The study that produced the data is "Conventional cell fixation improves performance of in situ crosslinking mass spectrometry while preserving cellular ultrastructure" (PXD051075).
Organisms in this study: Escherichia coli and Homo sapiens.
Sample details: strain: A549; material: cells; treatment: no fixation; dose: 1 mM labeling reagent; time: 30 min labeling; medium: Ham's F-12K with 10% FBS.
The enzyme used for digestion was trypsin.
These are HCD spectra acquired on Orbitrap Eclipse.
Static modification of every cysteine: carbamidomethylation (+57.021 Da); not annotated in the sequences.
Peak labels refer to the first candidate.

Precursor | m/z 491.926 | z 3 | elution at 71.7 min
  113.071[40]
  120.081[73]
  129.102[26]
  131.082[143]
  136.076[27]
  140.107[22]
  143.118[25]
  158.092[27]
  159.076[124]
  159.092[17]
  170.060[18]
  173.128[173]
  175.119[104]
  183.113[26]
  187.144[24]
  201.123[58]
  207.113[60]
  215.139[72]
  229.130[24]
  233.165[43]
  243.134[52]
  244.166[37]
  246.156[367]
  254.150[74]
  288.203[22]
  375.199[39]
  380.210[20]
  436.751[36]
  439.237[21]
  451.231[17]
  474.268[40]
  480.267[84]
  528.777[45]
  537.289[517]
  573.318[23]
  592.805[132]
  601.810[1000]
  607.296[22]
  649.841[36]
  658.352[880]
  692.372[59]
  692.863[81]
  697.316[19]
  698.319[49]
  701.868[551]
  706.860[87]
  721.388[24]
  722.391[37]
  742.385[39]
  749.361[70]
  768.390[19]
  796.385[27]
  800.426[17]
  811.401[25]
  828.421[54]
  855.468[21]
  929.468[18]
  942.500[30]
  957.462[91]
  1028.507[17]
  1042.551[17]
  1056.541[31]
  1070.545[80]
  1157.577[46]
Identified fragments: 131.082: a2, 158.092: y1-NH3, 159.076: b2, 173.128: internal SL-CO, 175.119: y1, 183.113: internal SL-H2O, 201.123: internal SL, 215.139: internal LE-CO, 229.130: y2-NH3, 243.134: internal LE, 244.166: a3, 246.156: y2, 254.150: b3-H2O, 375.199: y3, 380.210: y6²⁺, 436.751: y7²⁺, 439.237: y11³⁺, 474.268: y4, 480.267: y8²⁺, 528.777: y9-NH3²⁺, 537.289: y9²⁺, 592.805: y10-H2O²⁺, 601.810: y10²⁺, 649.841: y11-NH3²⁺, 658.352: y11²⁺, 692.863: y12-H2O²⁺, 701.868: y12²⁺, 742.385: y6-NH3, 855.468: y7-NH3, 942.500: y8-NH3, 1056.541: y9-NH3
Peptide candidates: {"ASLENSLREVEAR": "99%"}
Modifications: none
Molecular formula: C60H104N20O23
Matched intensity: 80%
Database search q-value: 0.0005
From protein: Keratin, type I cytoskeletal 18 (KRT18, P05783)
Location: 318-330